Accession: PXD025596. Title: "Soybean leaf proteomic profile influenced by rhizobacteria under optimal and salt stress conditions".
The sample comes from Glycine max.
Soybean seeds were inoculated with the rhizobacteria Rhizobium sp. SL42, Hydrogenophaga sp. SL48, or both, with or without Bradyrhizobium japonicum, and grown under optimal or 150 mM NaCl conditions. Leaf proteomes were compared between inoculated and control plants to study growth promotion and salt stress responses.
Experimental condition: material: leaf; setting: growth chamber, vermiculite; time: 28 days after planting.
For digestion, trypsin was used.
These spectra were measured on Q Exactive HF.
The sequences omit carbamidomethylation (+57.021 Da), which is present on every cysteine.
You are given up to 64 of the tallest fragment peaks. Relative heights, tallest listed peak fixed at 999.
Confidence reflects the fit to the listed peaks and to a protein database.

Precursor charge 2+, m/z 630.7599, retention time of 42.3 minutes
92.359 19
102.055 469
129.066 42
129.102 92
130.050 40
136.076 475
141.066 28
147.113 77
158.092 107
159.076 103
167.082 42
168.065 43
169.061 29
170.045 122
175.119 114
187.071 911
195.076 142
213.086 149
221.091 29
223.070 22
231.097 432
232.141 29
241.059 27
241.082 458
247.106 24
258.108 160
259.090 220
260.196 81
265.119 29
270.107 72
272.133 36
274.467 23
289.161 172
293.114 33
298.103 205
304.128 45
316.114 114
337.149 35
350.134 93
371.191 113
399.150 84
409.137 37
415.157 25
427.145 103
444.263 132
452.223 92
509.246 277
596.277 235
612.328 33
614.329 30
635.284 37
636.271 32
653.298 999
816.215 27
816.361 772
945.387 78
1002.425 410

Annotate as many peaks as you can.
[(175.119, "y1"), (232.141, "y2"), (289.161, "y3"), (452.223, "y4"), (509.246, "y5"), (596.277, "y6"), (653.298, "y7"), (816.361, "y8"), (1002.425, "y10"), (259.090, "b2"), (316.114, "b3"), (158.092, "y1-NH3"), (272.133, "y3-NH3"), (635.284, "y7-H2O"), (636.271, "y7-NH3"), (241.082, "b2-H2O"), (298.103, "b3-H2O"), (427.145, "b4-H2O"), (102.055, "a1"), (231.097, "a2"), (159.076, "EG-CO internal"), (169.061, "EG-H2O internal"), (187.071, "EG internal"), (221.091, "YG internal"), (265.119, "EY-CO internal"), (293.114, "EY internal"), (350.134, "GEY internal"), (136.076, "imm. Y")]

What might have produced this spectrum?
EEGEYGSGYGGR
Estimated confidence: 0.99

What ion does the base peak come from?
The peak at m/z 653.298 is assigned to y7, which represents the last 7 residues (GSGYGGR), charge 1+.